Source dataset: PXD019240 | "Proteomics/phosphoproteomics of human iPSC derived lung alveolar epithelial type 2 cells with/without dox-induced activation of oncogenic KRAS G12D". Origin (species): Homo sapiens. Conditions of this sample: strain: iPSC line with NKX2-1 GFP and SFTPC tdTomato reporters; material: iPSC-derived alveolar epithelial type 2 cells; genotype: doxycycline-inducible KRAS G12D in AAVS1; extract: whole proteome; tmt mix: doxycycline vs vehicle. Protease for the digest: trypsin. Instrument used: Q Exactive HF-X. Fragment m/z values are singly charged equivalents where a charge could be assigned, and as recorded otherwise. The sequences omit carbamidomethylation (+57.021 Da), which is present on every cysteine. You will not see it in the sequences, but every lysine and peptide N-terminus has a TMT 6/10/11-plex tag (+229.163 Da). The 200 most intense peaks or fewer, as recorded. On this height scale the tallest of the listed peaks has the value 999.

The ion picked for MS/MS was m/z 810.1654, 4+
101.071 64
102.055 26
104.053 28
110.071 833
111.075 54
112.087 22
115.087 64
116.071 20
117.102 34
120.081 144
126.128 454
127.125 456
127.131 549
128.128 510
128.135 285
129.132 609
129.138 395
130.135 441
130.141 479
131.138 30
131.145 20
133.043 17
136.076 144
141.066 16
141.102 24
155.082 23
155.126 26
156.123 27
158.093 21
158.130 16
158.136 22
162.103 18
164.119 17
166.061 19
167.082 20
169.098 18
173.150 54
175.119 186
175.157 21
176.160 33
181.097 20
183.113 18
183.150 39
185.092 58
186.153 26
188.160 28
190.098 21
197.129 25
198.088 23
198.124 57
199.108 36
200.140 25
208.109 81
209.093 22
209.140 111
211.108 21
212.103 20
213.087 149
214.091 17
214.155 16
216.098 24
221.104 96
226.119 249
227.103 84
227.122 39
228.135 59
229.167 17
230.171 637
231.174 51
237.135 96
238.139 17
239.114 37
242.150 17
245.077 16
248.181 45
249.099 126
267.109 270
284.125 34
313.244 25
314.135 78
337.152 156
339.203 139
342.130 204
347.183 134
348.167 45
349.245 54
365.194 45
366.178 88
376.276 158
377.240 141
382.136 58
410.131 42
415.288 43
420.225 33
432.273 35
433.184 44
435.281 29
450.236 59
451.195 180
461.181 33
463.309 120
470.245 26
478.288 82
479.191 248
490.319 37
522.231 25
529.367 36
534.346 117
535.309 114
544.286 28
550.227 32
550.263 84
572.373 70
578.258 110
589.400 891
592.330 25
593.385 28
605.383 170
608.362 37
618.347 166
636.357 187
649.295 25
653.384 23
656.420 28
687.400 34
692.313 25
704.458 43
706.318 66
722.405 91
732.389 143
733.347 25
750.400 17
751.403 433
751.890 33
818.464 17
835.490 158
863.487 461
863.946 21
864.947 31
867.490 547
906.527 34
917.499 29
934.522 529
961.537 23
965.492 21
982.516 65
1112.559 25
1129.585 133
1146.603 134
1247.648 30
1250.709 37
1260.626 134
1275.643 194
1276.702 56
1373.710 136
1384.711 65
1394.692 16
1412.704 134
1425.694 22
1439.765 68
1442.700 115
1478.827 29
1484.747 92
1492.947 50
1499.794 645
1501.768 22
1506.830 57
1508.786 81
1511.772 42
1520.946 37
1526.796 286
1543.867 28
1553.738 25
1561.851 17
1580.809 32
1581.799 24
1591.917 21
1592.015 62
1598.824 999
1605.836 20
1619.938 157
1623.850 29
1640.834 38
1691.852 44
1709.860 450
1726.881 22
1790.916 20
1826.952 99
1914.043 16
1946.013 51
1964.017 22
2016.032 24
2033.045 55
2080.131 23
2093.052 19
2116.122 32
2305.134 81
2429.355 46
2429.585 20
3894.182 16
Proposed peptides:
1. FTGTNIAPDEHVQPQLMFDYDGKR - 99%
Molecular formula: C139[13C]8H223N35[15N]2O43S
Theoretical neutral mass: 3236.6330 Da
Precursor mass error: -0.2 ppm
Matched intensity: 72%
Cleavages seen: 20 of 23
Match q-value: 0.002
Source protein: Pre-mRNA-splicing factor SLU7 (SLU7, O95391)
Neutral mass: 3236.632 Da
Order not fixed by the main ion series: P8-D9, Y20-D21, G22-K23
Assignments: 101.071 is immonium Q | 102.055 is immonium E | 104.053 is immonium M | 110.071 is immonium H | 111.075 is immonium H isotope | 112.087 is immonium R-NH3 | 120.081 is immonium F | 126.128 is tag reporter | 127.125 is tag reporter | 127.131 is tag reporter | 128.128 is tag reporter | 128.135 is tag reporter | 129.132 is tag reporter | 129.138 is tag reporter | 130.135 is tag reporter | 130.141 is tag reporter | 131.138 is tag reporter | 131.145 is tag reporter | 136.076 is immonium Y | 141.102 is int. AP-CO | 158.093 is y1-NH3 | 169.098 is int. AP | 175.119 is y1 | 185.092 is int. PD-CO | 198.088 is int. TN-H2O | 198.124 is int. QP-CO | 200.140 is int. NI-CO | 209.140 is int. HV-CO | 213.087 is int. PD | 214.091 is int. PD isotope | 214.155 is int. QL-CO | 216.098 is int. TN | 226.119 is int. QP | 227.122 is int. QP isotope | 228.135 is int. NI | 230.171 is intact tag | 231.174 is intact tag isotope | 237.135 is int. HV | 238.139 is int. HV isotope | 239.114 is int. EH-CO | 242.150 is int. QL | 245.077 is int. DE | 249.099 is int. EH-H2O | 267.109 is int. EH | 284.125 is int. APD | 339.203 is int. PQL | 342.130 is int. PDE | 348.167 is int. EHV-H2O | 349.245 is a1 | 365.194 is int. HVQ | 366.178 is int. EHV | 377.240 is b1 | 382.136 is int. DEH | 415.288 is int. GK | 470.245 is int. PQLM | 478.288 is b2 | 479.191 is int. PDEH | 535.309 is b3 | 572.373 is y3-NH3 | 578.258 is int. PDEHV | 589.400 is y3 | 608.362 is a4 | 618.347 is b4-H2O | 636.357 is b4 | 687.400 is y4-NH3 | 706.318 is int. PDEHVQ | 722.405 is a5 | 732.389 is b5-H2O | 750.400 is b5 | 835.490 is a6 | 863.487 is b6 | 863.946 is y12++ | 867.490 is y5 | 906.527 is a7 | 917.499 is b7-NH3 | 934.522 is b7 | 965.492 is y6-NH3 | 982.516 is y6 | 1112.559 is y7-NH3 | 1129.585 is y7 | 1146.603 is b9 | 1247.648 is a10 | 1260.626 is y8 | 1275.643 is b10 | 1373.710 is y9 | 1384.711 is a11 | 1394.692 is b11-H2O | 1412.704 is b11 | 1484.747 is y10-NH3 | 1501.768 is y10 | 1511.772 is b12 | 1580.809 is y11-H2O | 1598.824 is y11 | 1709.860 is y12-NH3 | 1726.881 is y12